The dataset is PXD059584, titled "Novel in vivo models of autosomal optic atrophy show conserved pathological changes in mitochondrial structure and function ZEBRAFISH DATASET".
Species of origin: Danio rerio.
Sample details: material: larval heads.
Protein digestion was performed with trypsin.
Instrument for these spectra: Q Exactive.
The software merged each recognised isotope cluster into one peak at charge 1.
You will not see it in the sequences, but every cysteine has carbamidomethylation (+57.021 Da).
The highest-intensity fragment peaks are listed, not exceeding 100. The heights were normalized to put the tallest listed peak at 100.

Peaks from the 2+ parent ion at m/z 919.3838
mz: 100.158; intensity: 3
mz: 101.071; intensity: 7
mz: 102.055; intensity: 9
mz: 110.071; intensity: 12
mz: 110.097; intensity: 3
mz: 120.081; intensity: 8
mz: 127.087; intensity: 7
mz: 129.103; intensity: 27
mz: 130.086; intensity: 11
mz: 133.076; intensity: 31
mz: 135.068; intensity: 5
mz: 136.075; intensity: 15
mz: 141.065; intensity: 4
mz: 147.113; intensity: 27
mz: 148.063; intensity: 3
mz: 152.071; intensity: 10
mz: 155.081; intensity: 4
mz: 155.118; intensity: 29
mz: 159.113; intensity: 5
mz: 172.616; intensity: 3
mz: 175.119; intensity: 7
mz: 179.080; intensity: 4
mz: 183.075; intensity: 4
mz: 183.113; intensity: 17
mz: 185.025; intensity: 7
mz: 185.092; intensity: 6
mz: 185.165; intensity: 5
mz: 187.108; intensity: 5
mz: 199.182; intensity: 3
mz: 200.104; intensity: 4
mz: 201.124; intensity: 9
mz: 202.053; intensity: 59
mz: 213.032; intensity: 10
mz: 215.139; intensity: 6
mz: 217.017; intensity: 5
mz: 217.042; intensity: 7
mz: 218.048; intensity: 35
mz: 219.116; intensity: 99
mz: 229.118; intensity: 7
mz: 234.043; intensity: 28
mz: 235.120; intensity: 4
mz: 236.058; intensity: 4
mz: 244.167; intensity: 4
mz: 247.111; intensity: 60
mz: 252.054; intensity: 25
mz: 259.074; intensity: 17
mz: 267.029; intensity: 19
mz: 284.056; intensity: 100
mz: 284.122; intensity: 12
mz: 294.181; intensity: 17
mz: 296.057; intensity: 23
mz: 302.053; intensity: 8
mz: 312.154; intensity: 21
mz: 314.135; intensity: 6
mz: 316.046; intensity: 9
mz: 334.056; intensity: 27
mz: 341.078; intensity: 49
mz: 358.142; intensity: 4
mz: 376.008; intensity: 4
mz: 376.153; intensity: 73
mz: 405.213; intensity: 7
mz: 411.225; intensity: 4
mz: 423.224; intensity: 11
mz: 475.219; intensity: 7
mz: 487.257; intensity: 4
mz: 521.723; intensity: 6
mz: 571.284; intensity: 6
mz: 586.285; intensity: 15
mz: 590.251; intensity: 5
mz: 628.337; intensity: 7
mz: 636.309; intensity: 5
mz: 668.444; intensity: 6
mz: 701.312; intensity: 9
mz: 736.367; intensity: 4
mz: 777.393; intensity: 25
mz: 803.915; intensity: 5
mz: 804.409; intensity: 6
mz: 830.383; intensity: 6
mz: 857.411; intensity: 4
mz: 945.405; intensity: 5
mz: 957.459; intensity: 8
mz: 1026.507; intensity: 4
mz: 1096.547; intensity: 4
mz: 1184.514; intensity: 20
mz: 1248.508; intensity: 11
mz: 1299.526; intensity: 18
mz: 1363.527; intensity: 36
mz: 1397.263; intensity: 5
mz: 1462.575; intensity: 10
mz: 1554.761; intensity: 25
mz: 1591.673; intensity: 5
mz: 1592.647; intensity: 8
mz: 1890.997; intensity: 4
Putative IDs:
1. M[+15.9949]VEVDSGM[+15.9949]QQDYEFK (confident)
PTMs: oxidation on M1 and oxidation on M8
Monoisotopic mass: 1836.7546 Da
Mass error: -0.9 ppm
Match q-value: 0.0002
Explained peaks:
ion	m/z
imm. Q	101.07
imm. E	102.06
imm. F	120.08
y1-H2O	129.10
y1-NH3	130.09
imm. Y	136.08
y1	147.11
b2-CH4SO	183.11
a2	219.12
b2	247.11
y2	294.18
b3-CH4SO	312.15
b3-H2O	358.14
b3	376.15
y3-H2O	405.21
b4-CH4SO	411.23
y3	423.22
b4	475.22
y4	586.29
b5	590.25
y5	701.31
y10-CH4SO	1184.51
y10	1248.51
y11	1363.53
y13	1591.67